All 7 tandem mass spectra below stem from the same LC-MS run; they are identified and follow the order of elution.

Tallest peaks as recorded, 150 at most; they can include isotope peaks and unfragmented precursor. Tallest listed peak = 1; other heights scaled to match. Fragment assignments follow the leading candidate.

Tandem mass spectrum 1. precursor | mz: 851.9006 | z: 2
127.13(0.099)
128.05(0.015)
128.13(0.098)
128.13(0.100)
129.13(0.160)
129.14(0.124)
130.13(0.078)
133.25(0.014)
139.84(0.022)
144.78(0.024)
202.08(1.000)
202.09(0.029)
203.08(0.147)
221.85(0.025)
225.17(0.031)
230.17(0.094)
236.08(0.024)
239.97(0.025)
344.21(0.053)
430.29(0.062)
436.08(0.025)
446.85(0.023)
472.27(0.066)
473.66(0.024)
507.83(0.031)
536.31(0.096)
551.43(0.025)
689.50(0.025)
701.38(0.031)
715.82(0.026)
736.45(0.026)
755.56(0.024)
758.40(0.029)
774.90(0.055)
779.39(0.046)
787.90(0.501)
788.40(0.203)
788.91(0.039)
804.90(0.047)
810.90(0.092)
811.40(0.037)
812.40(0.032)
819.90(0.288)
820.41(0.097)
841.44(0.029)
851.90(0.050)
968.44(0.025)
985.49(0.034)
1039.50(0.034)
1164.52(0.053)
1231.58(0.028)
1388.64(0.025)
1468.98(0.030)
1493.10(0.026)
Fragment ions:
mz,ion
127.13,tag reporter
128.13,tag reporter
128.13,tag reporter
129.13,tag reporter
129.14,tag reporter
130.13,tag reporter
230.17,intact tag
344.21,b(1)
472.27,b(2)
536.31,y(2)
701.38,b(5)
758.40,b(6)
819.90,prec-CH4SO^2
820.41,prec-CH4SO^2 13C
841.44,b(7)-CH4SO
851.90,prec^2
Proposed peptides:
* (tmt)-NQTGAGM(ox)M(ox)DC(cam)K(tmt) - 0.90
Mods: a TMT 6/10/11-plex tag on the N-terminus, oxidation on M7, oxidation on M8, carbamidomethylation on C10 and a TMT 6/10/11-plex tag on K11 | Precursor error: -1.4 ppm | Explained intensity: 34% | Bond coverage: 5 of 10 | Observed mass: 1701.787 Da

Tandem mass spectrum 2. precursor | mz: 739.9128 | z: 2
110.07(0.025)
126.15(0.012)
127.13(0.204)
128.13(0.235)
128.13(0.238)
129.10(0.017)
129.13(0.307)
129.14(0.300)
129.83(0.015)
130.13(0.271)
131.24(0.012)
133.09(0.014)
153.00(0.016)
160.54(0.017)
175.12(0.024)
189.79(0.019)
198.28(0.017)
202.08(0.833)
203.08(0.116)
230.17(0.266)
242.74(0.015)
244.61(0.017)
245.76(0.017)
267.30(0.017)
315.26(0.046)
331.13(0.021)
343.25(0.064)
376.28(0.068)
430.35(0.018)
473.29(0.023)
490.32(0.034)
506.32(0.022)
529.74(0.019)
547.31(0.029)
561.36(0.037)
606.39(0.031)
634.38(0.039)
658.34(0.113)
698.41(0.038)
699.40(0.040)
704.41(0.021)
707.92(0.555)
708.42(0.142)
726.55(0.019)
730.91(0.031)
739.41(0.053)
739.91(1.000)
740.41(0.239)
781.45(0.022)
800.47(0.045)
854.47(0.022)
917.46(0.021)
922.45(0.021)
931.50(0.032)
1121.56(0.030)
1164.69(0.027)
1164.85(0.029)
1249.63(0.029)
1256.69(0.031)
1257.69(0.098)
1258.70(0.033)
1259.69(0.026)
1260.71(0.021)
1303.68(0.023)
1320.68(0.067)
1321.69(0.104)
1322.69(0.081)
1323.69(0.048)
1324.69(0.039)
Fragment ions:
mz,ion
110.07,imm H
127.13,tag reporter
128.13,tag reporter
128.13,tag reporter
129.13,tag reporter
129.14,tag reporter
130.13,tag reporter
230.17,intact tag
315.26,a(1)
343.25,b(1)
376.28,y(1)
473.29,y(2)-NH3
490.32,y(2)
506.32,b(2)
561.36,y(3)
606.39,a(3)
634.38,b(3)
698.41,y(4)
707.92,prec-CH4SO^2
708.42,prec-CH4SO^2 13C
730.91,prec-H2O^2
739.91,prec^2
740.41,prec^2 13C
854.47,b(5)-CH4SO
Proposed peptides:
* (tmt)-IYQM(ox)HANK(tmt) - 0.90
Mods: a TMT 6/10/11-plex tag on the N-terminus, oxidation on M4 and a TMT 6/10/11-plex tag on K8 | Precursor error: -0.5 ppm | Explained intensity: 64% | Bond coverage: 7 of 7 | Observed mass: 1477.811 Da

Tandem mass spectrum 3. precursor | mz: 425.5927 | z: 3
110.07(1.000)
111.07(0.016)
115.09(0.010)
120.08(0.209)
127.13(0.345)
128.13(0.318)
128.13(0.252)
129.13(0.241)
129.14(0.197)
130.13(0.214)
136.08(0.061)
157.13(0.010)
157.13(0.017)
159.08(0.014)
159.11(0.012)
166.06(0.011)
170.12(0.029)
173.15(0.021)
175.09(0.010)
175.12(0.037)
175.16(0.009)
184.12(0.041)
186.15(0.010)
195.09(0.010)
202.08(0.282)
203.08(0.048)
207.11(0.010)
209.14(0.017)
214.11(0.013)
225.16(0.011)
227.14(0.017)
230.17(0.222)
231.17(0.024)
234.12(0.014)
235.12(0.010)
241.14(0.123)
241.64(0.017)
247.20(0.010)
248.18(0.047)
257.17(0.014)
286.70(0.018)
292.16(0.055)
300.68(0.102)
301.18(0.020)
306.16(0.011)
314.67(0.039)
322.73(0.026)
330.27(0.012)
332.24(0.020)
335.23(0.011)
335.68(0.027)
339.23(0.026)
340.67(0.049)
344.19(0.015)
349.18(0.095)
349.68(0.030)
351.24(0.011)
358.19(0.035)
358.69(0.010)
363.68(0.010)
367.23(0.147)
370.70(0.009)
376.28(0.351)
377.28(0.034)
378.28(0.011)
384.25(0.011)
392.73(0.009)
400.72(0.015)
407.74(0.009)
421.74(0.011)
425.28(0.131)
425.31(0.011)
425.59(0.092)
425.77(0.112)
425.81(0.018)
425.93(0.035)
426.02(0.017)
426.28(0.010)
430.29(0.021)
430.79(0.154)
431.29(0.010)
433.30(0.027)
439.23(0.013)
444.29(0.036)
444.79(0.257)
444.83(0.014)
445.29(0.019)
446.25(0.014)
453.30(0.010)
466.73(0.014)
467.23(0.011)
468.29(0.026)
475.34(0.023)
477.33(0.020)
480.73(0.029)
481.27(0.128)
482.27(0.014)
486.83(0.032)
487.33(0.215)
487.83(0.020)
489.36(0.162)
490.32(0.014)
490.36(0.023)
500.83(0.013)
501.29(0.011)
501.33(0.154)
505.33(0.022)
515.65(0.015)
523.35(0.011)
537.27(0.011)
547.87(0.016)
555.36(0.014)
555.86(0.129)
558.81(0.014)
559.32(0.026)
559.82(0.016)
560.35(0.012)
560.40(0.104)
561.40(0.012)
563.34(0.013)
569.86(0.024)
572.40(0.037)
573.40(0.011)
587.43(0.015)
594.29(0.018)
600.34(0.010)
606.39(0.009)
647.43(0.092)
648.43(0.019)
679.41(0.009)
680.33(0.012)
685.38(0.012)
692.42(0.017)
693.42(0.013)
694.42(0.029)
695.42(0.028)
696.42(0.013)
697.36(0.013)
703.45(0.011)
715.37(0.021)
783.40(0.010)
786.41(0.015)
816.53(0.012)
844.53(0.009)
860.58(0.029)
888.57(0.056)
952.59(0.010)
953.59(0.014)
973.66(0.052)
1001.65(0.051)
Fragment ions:
mz,ion
110.07,imm H
111.07,imm H 13C
120.08,imm F
127.13,tag reporter
128.13,tag reporter
128.13,tag reporter
129.13,tag reporter
129.14,tag reporter
130.13,tag reporter
159.08,int(SA)
184.12,b(1)^2
230.17,intact tag
231.17,intact tag 13C
241.14,b(2)^2
241.64,b(2)^2 13C
306.16,b(3)-NH3^2
314.67,b(3)^2
339.23,a(1)
349.18,b(4)-H2O^2
349.68,b(4)-NH3^2
358.19,b(4)^2
358.69,b(4)^2 13C
367.23,b(1)
376.28,y(1)
377.28,y(1) 13C
378.28,y(1) 13C2
425.59,prec^3
425.93,prec^3 13C
481.27,b(2)
482.27,b(2) 13C
489.36,y(2)
490.36,y(2) 13C
560.40,y(3)
561.40,y(3) 13C
600.34,a(3)
647.43,y(4)
648.43,y(4) 13C
697.36,b(4)-H2O
715.37,b(4)
786.41,b(5)
Proposed peptides:
* (tmt)-HNFSALK(tmt) - 0.98
Mods: a TMT 6/10/11-plex tag on the N-terminus and a TMT 6/10/11-plex tag on K7 | Precursor error: +1.1 ppm | Explained intensity: 58% | Bond coverage: 6 of 6 | Observed mass: 1273.756 Da

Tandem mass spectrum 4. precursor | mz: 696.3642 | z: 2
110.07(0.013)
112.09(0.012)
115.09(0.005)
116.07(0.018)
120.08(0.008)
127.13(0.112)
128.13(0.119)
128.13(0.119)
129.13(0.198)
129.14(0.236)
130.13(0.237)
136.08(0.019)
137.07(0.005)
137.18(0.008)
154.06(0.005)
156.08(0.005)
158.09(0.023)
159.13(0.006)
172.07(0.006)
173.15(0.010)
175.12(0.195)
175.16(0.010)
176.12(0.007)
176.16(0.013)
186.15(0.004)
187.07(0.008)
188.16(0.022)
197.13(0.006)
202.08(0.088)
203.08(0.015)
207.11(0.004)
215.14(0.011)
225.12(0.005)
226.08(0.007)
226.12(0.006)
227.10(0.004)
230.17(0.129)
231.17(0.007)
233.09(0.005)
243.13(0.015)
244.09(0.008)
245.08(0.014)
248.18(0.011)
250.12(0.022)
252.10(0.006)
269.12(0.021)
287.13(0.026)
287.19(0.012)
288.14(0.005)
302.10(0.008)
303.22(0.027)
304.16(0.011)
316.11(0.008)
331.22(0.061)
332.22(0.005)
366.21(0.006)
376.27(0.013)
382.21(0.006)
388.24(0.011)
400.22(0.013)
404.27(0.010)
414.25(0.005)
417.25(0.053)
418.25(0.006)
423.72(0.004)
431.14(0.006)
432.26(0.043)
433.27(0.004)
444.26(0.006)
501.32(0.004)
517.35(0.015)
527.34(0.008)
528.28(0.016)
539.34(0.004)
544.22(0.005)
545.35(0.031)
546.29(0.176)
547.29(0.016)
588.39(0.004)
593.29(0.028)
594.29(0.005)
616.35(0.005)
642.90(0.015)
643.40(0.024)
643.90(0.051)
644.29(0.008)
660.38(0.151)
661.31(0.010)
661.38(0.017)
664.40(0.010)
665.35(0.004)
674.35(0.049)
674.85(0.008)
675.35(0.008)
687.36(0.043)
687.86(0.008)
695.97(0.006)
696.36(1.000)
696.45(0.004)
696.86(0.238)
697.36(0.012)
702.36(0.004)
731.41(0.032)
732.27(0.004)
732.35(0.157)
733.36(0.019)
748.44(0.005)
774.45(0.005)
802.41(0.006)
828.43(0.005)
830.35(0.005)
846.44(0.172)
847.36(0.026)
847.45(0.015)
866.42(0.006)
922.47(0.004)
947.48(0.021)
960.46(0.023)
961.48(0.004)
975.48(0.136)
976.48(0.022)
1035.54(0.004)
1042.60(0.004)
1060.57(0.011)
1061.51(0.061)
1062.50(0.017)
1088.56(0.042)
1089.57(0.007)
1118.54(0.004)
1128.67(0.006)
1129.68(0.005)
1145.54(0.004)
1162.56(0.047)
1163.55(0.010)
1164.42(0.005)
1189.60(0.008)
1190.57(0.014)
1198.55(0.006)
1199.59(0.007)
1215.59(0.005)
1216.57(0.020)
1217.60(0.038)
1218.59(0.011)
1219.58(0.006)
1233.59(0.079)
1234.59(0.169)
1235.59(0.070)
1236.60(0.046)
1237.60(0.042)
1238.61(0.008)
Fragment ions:
mz,ion
112.09,imm R-NH3
127.13,tag reporter
128.13,tag reporter
128.13,tag reporter
129.13,tag reporter
129.14,tag reporter
130.13,tag reporter
158.09,y(1)-NH3
175.12,y(1)
176.12,y(1) 13C
187.07,int(DA)
197.13,int(TI-H2O)
215.14,int(TI)
225.12,int(EL-H2O)
230.17,intact tag
231.17,intact tag 13C
243.13,int(EL)
245.08,int(DE)
287.13,y(2)-NH3
288.14,y(2)-NH3 13C
302.10,int(DAD)
303.22,a(1)
304.16,y(2)
316.11,int(ADE)
331.22,b(1)
332.22,b(1) 13C
400.22,y(3)-NH3
404.27,a(2)
414.25,b(2)-H2O
417.25,y(3)
418.25,y(3) 13C
431.14,int(DADE)
432.26,b(2)
433.27,b(2) 13C
517.35,a(3)
527.34,b(3)-H2O
528.28,y(4)-H2O
545.35,b(3)
546.29,y(4)
547.29,y(4) 13C
644.29,y(5)-NH3
660.38,b(4)
661.31,y(5)
661.38,b(4) 13C
687.36,prec-H2O^2
687.86,prec-H2O^2 13C
696.36,prec^2
696.86,prec^2 13C
697.36,prec^2 13C2
731.41,b(5)
732.35,y(6)
733.36,y(6) 13C
828.43,b(6)-H2O
830.35,y(7)-NH3
846.44,b(6)
847.45,b(6) 13C
947.48,a(7)
960.46,y(8)
975.48,b(7)
976.48,b(7) 13C
1060.57,a(8)
1061.51,y(9)
1062.50,y(9) 13C
1088.56,b(8)
1089.57,b(8) 13C
1217.60,b(9)
Proposed peptides:
* (tmt)-TTIDADELER - 0.99
Mods: a TMT 6/10/11-plex tag on the N-terminus | Precursor error: -0.3 ppm | Explained intensity: 77% | Bond coverage: 9 of 9 | Observed mass: 1390.714 Da

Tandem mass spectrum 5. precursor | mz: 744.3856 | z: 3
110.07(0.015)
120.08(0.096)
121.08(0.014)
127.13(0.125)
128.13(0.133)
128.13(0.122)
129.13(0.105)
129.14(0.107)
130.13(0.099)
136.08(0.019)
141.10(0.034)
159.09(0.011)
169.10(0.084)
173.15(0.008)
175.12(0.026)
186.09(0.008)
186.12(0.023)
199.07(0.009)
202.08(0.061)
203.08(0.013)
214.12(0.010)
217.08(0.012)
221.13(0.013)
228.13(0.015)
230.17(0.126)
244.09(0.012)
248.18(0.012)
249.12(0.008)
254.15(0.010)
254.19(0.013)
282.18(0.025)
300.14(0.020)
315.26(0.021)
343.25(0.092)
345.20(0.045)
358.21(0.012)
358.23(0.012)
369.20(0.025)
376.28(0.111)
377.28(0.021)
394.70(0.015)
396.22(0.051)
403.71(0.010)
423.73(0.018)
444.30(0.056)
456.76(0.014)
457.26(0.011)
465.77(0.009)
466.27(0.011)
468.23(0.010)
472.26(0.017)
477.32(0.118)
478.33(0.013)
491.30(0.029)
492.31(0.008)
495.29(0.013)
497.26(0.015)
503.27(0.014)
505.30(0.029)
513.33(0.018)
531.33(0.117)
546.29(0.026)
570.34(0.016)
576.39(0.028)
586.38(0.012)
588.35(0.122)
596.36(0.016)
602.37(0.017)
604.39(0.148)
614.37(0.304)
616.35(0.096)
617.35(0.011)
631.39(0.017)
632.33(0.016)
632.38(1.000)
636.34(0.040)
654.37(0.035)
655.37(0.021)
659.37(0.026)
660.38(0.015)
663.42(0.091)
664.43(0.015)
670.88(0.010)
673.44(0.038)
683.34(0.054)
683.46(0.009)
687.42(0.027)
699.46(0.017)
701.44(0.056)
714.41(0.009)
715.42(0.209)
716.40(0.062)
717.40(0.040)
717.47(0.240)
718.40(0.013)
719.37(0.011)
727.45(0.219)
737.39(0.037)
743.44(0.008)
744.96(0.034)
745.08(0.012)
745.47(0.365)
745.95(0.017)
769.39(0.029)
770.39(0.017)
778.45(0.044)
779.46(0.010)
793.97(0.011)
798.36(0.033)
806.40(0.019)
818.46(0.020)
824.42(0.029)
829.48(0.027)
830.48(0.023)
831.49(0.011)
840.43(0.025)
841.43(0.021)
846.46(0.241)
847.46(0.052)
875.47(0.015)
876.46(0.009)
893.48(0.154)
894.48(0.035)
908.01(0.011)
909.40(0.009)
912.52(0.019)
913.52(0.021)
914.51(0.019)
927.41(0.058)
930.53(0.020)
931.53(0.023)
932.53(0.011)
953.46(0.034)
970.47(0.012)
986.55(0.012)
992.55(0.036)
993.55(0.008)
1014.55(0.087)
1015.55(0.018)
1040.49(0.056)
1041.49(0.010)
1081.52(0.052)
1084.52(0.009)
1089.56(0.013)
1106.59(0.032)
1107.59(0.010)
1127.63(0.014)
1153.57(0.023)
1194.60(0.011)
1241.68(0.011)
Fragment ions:
mz,ion
120.08,imm F
121.08,imm F 13C
127.13,tag reporter
128.13,tag reporter
128.13,tag reporter
129.13,tag reporter
129.14,tag reporter
130.13,tag reporter
136.08,imm Y
230.17,intact tag
358.23,b(1)
376.28,y(1)
377.28,y(1) 13C
491.30,y(2)
492.31,y(2) 13C
546.29,b(3)
654.37,y(3)
655.37,y(3) 13C
659.37,b(4)
660.38,b(4) 13C
716.40,b(5)
769.39,y(4)
770.39,y(4) 13C
829.48,b(6)
830.48,b(6) 13C
831.49,b(6) 13C2
840.43,y(5)
841.43,y(5) 13C
912.52,b(7)-H2O
913.52,b(7)-H2O 13C
914.51,b(7)-H2O 13C2
930.53,b(7)
Proposed peptides:
* (tmt)-QGMLGITFANEADYDK(tmt) - 0.90
Mods: a TMT 6/10/11-plex tag on the N-terminus and a TMT 6/10/11-plex tag on K16 | Precursor error: +0.2 ppm | Explained intensity: 21% | Bond coverage: 11 of 15 | Observed mass: 2230.135 Da

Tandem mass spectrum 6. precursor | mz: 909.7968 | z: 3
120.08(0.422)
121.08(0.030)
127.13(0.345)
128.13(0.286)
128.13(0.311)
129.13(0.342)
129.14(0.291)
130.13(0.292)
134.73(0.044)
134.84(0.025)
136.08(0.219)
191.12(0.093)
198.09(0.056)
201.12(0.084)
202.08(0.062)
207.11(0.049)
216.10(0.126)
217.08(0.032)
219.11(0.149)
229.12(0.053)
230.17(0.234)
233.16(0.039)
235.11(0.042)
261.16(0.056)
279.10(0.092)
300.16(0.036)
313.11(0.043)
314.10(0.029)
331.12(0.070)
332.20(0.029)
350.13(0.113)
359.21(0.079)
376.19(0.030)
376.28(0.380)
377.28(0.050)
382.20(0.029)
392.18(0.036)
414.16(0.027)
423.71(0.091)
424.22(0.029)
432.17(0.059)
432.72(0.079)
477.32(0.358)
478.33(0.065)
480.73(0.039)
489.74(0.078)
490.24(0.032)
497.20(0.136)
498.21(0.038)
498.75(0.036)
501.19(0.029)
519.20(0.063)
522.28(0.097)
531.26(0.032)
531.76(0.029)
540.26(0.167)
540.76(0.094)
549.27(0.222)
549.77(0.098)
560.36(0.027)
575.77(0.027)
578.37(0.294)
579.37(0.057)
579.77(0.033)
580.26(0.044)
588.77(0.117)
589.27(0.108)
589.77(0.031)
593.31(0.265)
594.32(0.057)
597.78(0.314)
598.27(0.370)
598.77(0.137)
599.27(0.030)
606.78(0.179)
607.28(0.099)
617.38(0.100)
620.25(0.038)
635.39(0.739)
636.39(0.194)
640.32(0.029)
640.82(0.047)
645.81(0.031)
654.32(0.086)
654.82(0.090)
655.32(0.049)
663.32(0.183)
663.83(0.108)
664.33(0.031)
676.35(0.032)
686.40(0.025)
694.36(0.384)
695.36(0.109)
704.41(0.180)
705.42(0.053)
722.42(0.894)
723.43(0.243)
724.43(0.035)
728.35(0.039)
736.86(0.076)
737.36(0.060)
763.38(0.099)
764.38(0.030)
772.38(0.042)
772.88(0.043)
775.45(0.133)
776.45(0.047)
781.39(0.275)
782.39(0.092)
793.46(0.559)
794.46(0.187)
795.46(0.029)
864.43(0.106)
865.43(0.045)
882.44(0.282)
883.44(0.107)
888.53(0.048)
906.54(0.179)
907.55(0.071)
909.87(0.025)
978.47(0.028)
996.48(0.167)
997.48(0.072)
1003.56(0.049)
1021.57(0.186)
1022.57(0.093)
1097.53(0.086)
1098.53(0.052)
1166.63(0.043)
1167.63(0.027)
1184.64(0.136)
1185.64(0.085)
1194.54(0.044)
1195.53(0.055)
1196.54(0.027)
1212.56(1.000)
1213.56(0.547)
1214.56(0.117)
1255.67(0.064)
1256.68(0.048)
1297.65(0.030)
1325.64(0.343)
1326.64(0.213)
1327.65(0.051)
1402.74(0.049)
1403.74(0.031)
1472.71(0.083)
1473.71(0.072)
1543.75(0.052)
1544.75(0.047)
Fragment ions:
mz,ion
120.08,imm F
121.08,imm F 13C
127.13,tag reporter
128.13,tag reporter
128.13,tag reporter
129.13,tag reporter
129.14,tag reporter
130.13,tag reporter
136.08,imm Y
191.12,int(FA-CO)
198.09,int(TN-H2O)
201.12,int(DI-CO)
207.11,int(YA-CO)
216.10,int(TN)
217.08,int(TD)
219.11,int(FA)
229.12,int(DI)
230.17,intact tag
233.16,int(IF-CO)
235.11,int(YA)
261.16,int(IF)
279.10,int(YD)
300.16,int(DLA)
313.11,int(NTD-H2O)
331.12,int(NTD)
332.20,int(IFA)
350.13,int(AYD)
359.21,b(1)
376.19,int(DIF)
376.28,y(1)
377.28,y(1) 13C
392.18,int(YDL)
432.17,int(TNTD)
477.32,y(2)
478.33,y(2) 13C
497.20,int(FAYD)
498.21,int(FAYD) 13C
522.28,b(2)
560.36,y(3)-H2O
578.37,y(3)
579.37,y(3) 13C
593.31,b(3)
594.32,b(3) 13C
617.38,y(4)-H2O
635.39,y(4)
636.39,y(4) 13C
676.35,b(4)-H2O
694.36,b(4)
695.36,b(4) 13C
704.41,y(5)-H2O
705.42,y(5)-H2O 13C
722.42,y(5)
723.43,y(5) 13C
724.43,y(5) 13C2
763.38,b(5)-H2O
764.38,b(5)-H2O 13C
775.45,y(6)-H2O
776.45,y(6)-H2O 13C
781.39,b(5)
782.39,b(5) 13C
793.46,y(6)
794.46,y(6) 13C
795.46,y(6) 13C2
864.43,b(6)-H2O
865.43,b(6)-H2O 13C
882.44,b(6)
883.44,b(6) 13C
888.53,y(7)-H2O
906.54,y(7)
907.55,y(7) 13C
978.47,b(7)-H2O
996.48,b(7)
997.48,b(7) 13C
1003.56,y(8)-H2O
1021.57,y(8)
1022.57,y(8) 13C
1097.53,b(8)
1098.53,b(8) 13C
1166.63,y(9)-H2O
1167.63,y(9)-H2O 13C
1184.64,y(9)
1185.64,y(9) 13C
1194.54,b(9)-H2O
1195.53,b(9)-NH3
1196.54,b(9)-NH3 13C
1212.56,b(9)
1213.56,b(9) 13C
1214.56,b(9) 13C2
1255.67,y(10)
1256.68,y(10) 13C
1297.65,a(10)
1325.64,b(10)
1326.64,b(10) 13C
1327.65,b(10) 13C2
1402.74,y(11)
1403.74,y(11) 13C
1472.71,b(11)
1473.71,b(11) 13C
1543.75,b(12)
1544.75,b(12) 13C
Proposed peptides:
* (tmt)-EYATSTNTDIFAYDLASGTTK(tmt) - 0.99
Mods: a TMT 6/10/11-plex tag on the N-terminus and a TMT 6/10/11-plex tag on K21 | Precursor error: -0.2 ppm | Explained intensity: 80% | Bond coverage: 20 of 20 | Observed mass: 2726.369 Da

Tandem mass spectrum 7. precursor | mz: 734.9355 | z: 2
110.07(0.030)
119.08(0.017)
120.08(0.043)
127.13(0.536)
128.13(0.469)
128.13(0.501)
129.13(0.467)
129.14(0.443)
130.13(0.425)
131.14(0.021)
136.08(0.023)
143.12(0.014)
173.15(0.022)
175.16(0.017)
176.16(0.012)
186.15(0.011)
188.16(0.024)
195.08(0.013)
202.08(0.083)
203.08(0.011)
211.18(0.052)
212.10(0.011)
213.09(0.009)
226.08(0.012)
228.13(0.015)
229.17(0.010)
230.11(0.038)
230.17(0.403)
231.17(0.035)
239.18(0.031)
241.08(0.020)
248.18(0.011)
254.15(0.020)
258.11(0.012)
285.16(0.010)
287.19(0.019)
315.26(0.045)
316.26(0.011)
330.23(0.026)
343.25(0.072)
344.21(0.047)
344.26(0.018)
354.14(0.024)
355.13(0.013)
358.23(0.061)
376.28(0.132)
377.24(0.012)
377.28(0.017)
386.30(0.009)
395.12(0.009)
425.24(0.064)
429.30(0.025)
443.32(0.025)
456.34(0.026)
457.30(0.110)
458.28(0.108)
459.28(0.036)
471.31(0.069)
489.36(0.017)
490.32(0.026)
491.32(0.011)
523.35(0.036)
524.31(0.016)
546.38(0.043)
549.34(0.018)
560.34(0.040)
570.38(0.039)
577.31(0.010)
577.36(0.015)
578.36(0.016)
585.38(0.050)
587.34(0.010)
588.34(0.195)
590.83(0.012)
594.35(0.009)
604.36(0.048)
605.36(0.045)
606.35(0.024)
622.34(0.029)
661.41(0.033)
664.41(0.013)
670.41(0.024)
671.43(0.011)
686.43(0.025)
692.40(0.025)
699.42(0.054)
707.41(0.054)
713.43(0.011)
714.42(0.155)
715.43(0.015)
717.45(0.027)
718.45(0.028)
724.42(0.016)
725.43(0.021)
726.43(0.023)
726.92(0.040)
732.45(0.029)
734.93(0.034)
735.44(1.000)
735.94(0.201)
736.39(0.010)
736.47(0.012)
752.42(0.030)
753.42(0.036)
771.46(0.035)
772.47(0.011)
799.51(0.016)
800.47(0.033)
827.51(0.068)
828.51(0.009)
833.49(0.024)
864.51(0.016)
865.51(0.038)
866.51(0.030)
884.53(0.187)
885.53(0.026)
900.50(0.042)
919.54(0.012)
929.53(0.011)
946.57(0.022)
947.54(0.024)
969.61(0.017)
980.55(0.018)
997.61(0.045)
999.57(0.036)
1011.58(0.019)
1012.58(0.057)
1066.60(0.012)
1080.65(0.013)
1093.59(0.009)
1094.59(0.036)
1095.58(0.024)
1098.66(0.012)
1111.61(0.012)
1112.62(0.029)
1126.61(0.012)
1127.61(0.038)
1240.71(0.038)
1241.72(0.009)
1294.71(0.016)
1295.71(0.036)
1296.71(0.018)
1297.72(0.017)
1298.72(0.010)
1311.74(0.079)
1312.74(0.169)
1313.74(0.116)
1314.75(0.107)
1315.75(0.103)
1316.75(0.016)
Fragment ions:
mz,ion
120.08,imm F
127.13,tag reporter
128.13,tag reporter
128.13,tag reporter
129.13,tag reporter
129.14,tag reporter
130.13,tag reporter
131.14,tag reporter
230.17,intact tag
231.17,intact tag 13C
315.26,a(1)
316.26,a(1) 13C
343.25,b(1)
344.26,b(1) 13C
376.28,y(1)
377.28,y(1) 13C
458.28,b(2)
459.28,b(2) 13C
490.32,y(2)
491.32,y(2) 13C
577.36,a(3)
587.34,b(3)-H2O
604.36,y(3)
605.36,b(3)
717.45,y(4)
724.42,a(4)
734.93,prec^2
752.42,b(4)
864.51,y(5)
865.51,b(5)
866.51,b(5) 13C
1011.58,y(6)
1093.59,b(7)
1126.61,y(7)
Proposed peptides:
* (tmt)-IDFFLNNK(tmt) - 0.90
Mods: a TMT 6/10/11-plex tag on the N-terminus and a TMT 6/10/11-plex tag on K8 | Precursor error: +5.0 ppm | Explained intensity: 45% | Bond coverage: 7 of 7 | Observed mass: 1467.856 Da

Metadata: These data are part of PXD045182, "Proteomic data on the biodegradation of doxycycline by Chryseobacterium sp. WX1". Biological source: Chryseobacterium sp. P567. Sample details: strain: WX1; material: cells; time: 24 h; medium: doxycycline degradation medium. Proteins were cut into peptides with trypsin. How were the spectra acquired? On Orbitrap Exploris 480, using HCD.